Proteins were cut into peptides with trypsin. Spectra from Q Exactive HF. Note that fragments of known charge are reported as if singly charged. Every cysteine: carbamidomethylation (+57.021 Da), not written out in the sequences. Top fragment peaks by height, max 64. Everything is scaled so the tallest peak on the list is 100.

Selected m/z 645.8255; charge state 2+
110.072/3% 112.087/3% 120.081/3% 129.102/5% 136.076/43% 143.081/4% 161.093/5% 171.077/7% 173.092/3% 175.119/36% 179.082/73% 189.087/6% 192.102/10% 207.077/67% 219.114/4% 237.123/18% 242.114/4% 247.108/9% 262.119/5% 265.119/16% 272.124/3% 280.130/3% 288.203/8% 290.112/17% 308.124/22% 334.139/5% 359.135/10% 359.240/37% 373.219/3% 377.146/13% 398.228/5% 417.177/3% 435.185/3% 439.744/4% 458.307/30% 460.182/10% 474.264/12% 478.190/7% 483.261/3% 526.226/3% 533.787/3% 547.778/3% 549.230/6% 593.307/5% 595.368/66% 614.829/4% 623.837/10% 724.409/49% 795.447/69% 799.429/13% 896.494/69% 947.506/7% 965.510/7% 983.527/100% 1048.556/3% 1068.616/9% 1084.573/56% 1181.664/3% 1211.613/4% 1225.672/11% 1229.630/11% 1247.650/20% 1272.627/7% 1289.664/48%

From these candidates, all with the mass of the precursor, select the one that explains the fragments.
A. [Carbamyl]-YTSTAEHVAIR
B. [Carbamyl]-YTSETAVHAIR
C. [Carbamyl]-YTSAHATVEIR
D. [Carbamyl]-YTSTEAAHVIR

A, sequence [Carbamyl]-YTSTAEHVAIR. Totals of matched b and y ions: 14 for A, 9 for B, 7 for C and 10 for D.

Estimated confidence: 90%
Peak assignments: immonium H = 110.072, immonium R-17 = 112.087, immonium Y = 136.076, int. TS-28 = 161.093, int. TS-18 = 171.077, int. TA = 173.092, y(1) = 175.119, a(1) = 179.082, int. TS = 189.087, b(1) = 207.077, a(2) = 280.130, y(2) = 288.203, b(2)-18 = 290.112, b(2) = 308.124, y(3) = 359.240, b(3)-18 = 377.146, y(7)(2+) = 398.228, b(7)(2+) = 417.177, y(8)-18(2+) = 439.744, y(4) = 458.307, b(4)-18 = 478.190, y(9)-18(2+) = 483.261, y(10)-18(2+) = 533.787, b(5)-18 = 549.230, y(5) = 595.368, y(6) = 724.409, y(7) = 795.447, y(8) = 896.494, y(9)-18 = 965.510, y(9) = 983.527, y(10) = 1084.573